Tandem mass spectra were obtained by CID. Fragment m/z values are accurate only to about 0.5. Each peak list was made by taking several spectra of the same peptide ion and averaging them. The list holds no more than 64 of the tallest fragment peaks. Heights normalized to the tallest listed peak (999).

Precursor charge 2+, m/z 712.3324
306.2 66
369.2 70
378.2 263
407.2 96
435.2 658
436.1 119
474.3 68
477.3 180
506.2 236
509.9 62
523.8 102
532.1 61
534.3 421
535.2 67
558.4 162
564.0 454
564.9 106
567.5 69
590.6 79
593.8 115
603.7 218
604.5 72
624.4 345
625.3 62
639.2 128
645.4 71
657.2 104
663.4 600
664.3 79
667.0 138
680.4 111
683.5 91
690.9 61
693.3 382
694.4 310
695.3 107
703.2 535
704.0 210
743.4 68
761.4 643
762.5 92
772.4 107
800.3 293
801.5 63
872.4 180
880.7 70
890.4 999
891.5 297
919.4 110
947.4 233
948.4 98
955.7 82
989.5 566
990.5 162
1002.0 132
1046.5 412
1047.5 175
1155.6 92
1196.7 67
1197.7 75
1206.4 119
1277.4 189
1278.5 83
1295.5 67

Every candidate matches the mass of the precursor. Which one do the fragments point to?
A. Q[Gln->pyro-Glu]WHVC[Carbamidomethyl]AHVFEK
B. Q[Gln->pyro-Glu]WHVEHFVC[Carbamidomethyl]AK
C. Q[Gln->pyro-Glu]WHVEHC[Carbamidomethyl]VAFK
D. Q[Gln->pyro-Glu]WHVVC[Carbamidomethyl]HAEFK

Q[Gln->pyro-Glu]WHVEHFVC[Carbamidomethyl]AK (B). Series b and y, matched ions: 9 for A, 20 for B, 12 for C and 8 for D.

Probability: 99%
Fragment ions:
m/z 378.2: y3
m/z 407.2: a3
m/z 435.2: b3
m/z 436.1: b3 isotope
m/z 474.3: b7++
m/z 477.3: y4
m/z 506.2: a4
m/z 523.8: b8++
m/z 534.3: b4
m/z 535.2: b4 isotope
m/z 564.0: y9++
m/z 624.4: y5
m/z 625.3: y5 isotope
m/z 645.4: b5-H2O
m/z 663.4: b5
m/z 664.3: b5 isotope
m/z 703.2: precursor-H2O++
m/z 743.4: y6-H2O
m/z 761.4: y6
m/z 762.5: y6 isotope
m/z 772.4: a6
m/z 800.3: b6
m/z 872.4: y7-H2O
m/z 890.4: y7
m/z 891.5: y7 isotope
m/z 919.4: a7
m/z 947.4: b7
m/z 948.4: b7 isotope
m/z 989.5: y8
m/z 990.5: y8 isotope
m/z 1046.5: b8
m/z 1047.5: b8 isotope
m/z 1206.4: b9